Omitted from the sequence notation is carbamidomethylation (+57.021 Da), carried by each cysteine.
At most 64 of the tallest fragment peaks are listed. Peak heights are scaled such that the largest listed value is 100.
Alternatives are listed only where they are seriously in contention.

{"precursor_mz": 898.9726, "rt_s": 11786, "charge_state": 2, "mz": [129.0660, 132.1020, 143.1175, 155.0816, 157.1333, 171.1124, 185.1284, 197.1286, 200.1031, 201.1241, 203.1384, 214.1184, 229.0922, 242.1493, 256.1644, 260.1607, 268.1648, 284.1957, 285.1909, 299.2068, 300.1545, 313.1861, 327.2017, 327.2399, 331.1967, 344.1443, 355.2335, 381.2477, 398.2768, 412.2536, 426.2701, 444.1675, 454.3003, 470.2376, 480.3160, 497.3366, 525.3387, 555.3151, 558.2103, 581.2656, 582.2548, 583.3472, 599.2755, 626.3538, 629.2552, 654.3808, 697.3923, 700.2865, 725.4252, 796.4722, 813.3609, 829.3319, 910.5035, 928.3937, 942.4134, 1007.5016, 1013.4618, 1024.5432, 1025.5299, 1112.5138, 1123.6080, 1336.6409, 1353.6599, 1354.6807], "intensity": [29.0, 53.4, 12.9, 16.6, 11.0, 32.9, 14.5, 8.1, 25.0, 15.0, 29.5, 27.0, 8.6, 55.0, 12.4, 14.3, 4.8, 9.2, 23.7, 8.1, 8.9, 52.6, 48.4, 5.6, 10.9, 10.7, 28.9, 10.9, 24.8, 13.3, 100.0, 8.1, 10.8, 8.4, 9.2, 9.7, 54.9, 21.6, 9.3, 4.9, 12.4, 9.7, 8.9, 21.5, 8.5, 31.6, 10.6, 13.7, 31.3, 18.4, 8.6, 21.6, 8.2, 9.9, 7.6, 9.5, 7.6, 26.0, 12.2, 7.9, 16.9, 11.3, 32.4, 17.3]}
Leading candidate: VAAALVEAANNVDDLAGAL (firm, 99%)
Elemental formula: C77H129N21O28 | Share of listed intensity explained: 66% | Bonds covered: 14 of 18 | Observed mass: 1795.931 Da | Termini: one end was not made by the enzyme | Order taken from the database: V1-A2, A8-N10
Peaks accounted for:
- y1, 132.1020
- y2, 203.1384
- y3, 260.1607
- y4, 331.1967
- b2, 171.1124
- b3, 242.1493
- b4, 313.1861
- b5, 426.2701
- b6, 525.3387
- b7, 654.3808
- b10, 910.5035
- b11, 1024.5432
- b12, 1123.6080
- b14, 1353.6599
- y2-18, 185.1284
- b14-17, 1336.6409
- a2, 143.1175
- a4, 285.1909
- a5, 398.2768
- int(AG), 129.0660
- int(AGA), 200.1031
- int(NV), 214.1184
- int(NN), 229.0922
- int(AAL), 256.1644
- int(ALV), 284.1957
- int(VEA), 300.1545
- int(AAAL), 327.2017
- int(DDL), 344.1443
- int(AALV), 355.2335

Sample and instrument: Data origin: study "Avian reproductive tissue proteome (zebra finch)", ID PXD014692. Taxon: Taeniopygia guttata. Recorded for this sample: run type: fraction series; extract: RIPA buffer protein extract, SDS-PAGE in-gel tryptic digest. Digestion enzyme: trypsin. Instrument used: Q Exactive. Fragmentation used: HCD.